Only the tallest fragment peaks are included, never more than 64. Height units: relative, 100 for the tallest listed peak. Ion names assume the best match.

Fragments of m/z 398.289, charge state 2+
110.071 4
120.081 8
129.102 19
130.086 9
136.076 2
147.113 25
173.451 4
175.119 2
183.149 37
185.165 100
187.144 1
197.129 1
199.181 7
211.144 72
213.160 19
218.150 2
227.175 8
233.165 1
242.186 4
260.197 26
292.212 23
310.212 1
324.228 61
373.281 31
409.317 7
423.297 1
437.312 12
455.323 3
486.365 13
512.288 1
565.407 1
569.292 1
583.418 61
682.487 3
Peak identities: 185.165 is a2, 211.144 is int PI, 583.418 is y5, 324.228 is int PII, 183.149 is int PI-CO, 373.281 is y3, 260.197 is y2, 147.113 is y1, 292.212 is y5^2, 129.102 is y1-H2O, 213.160 is b2, 486.365 is y4, 437.312 is int PIIL, 130.086 is y1-NH3, 227.175 is int II, 199.181 is int II-CO, 242.186 is y2-H2O, 682.487 is y6, 310.212 is b3, 423.297 is b4, 197.129 is int VP
Best hit: IVPIILK (0.99)
Chemical formula: C40H74N8O8
Backbone bonds with an ion: 6 of 6
Source protein: phosphoribosylglycinamide formyltransferase 1 (SMUL_3190, A0AA86AP82)
Location: 43-49
Neutral mass: 794.563 Da

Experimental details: Species in the dataset: Sulfurospirillum multivorans and Sulfurospirillum cavolei NBRC 109482. The sample: material: cells; extract: crude extract, short SDS gel cleanup. The enzyme used for digestion was trypsin. Instrument: Orbitrap Fusion (fragmentation by HCD).